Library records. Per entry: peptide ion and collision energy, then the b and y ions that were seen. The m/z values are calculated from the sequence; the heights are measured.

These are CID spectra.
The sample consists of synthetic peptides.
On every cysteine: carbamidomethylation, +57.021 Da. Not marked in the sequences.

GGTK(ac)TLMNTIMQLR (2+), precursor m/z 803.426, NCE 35
(547.302 100) <y4>
(1006.517 90) <y8>
(875.477 73) <y7>
(1119.601 48) <y9>
(416.262 45) <y3>
(1220.649 37) <y10>
(1431.733 36) <b13>
(761.434 34) <y6>
(660.386 31) <y5>
(1059.550 28) <b10>
(1318.649 28) <b12>
(288.203 26) <y2>
(731.376 25) <b7>
(774.915 25) <y13(2+)>
(1190.591 22) <b11>
(600.335 18) <b6>
(695.881 17) <y11(2+)>
(946.466 13) <b9>
(746.405 9) <y12(2+)>
(845.419 8) <b8>
(487.251 7) <b5>
(530.279 6) <b10(2+)>
(386.203 5) <b4>
(560.304 3) <y9(2+)>
(716.370 2) <b13(2+)>
(595.799 1) <b11(2+)>

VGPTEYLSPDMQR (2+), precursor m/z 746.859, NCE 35
(733.330 100) <y6>
(646.298 80) <y5>
(668.814 70) <y11(2+)>
(1009.477 60) <y8>
(846.414 54) <y7>
(647.304 26) <b6>
(847.420 25) <b8>
(760.388 18) <b7>
(697.324 13) <y12(2+)>
(1138.520 13) <y9>
(434.218 10) <y3>
(484.240 8) <b5>
(1059.499 7) <b10>
(549.245 3) <y4>
(1239.567 3) <y10>
(1318.598 3) <b12>
(367.169 2) <y6(2+)>
(1190.540 2) <b11>
(303.178 1) <y2>
(355.198 1) <b4>
(505.242 1) <y8(2+)>

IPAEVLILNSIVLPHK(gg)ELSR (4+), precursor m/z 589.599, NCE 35
(490.767 100) <y7(2+)>
(696.902 52) <y11(2+)>
(653.385 50) <y10(2+)>
(736.460 49) <b7>
(753.923 37) <y12(2+)>
(547.309 35) <y8(2+)>
(746.416 29) <y5>
(623.376 21) <b6>
(502.951 20) <y12(3+)>
(596.844 20) <y9(2+)>
(540.646 13) <y13(3+)>
(442.241 12) <y6(2+)>
(578.340 12) <y14(3+)>
(748.102 12) <y19(3+)>
(849.544 11) <b8>
(510.292 10) <b5>
(810.465 10) <y13(2+)>
(715.751 9) <y18(3+)>
(211.144 8) <b2>
(504.278 8) <y4>
(980.527 6) <y7>
(435.926 5) <y10(3+)>
(618.040 5) <b16(3+)>
(649.058 5) <y16(3+)>
(373.711 4) <y5(2+)>
(375.235 4) <y3>
(398.231 4) <y9(3+)>
(464.937 4) <y11(3+)>
(616.035 4) <y15(3+)>
(698.749 4) <b18(3+)>
(963.587 4) <b9>
(1050.619 4) <b10>
(262.151 3) <y2>
(411.224 3) <b4>
(661.054 3) <b17(3+)>
(692.072 3) <y17(3+)>
(805.487 3) <b15(2+)>
(295.163 2) <y6(3+)>
(727.760 2) <b19(3+)>
(867.007 2) <y14(2+)>
(883.474 2) <y6>
(1163.703 2) <b11>
(252.642 1) <y4(2+)>
(282.181 1) <b3>
(923.549 1) <y15(2+)>
(1093.611 1) <y8>

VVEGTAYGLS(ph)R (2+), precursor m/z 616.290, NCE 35
(566.755 100) <y10(2+)>
(517.221 27) <y9(2+)>
(675.286 26) <y5>
(512.223 22) <y4>
(904.392 18) <y8>
(746.323 15) <y6>
(557.293 14) <b6>
(1033.435 12) <y9>
(720.356 10) <b7>
(486.256 9) <b5>
(199.144 7) <b2>
(328.187 5) <b3>
(847.371 5) <y7>
(890.462 4) <b9>
(342.117 3) <y2>
(777.378 3) <b8>
(455.201 2) <y3>
(373.665 1) <y6(2+)>
(385.208 1) <b4>
(424.189 1) <y7(2+)>
(1057.460 1) <b10>

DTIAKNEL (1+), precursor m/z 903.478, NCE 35
(772.384 100) <b7>
(643.341 54) <b6>
(401.203 47) <b4>
(574.320 47) <y5>
(788.451 37) <y7>
(503.282 32) <y4>
(330.166 19) <b3>
(687.404 15) <y6>
(529.298 13) <b5>
(375.187 2) <y3>

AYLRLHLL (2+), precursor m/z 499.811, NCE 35
(434.264 100) <b7(2+)>
(377.722 40) <b6(2+)>
(754.436 40) <b6>
(764.514 11) <y6>
(245.186 9) <y2>
(382.245 7) <y3>
(617.377 7) <b5>
(464.292 5) <y7(2+)>
(651.430 5) <y5>
(235.108 3) <b2>
(504.293 1) <b4>
(867.520 1) <b7>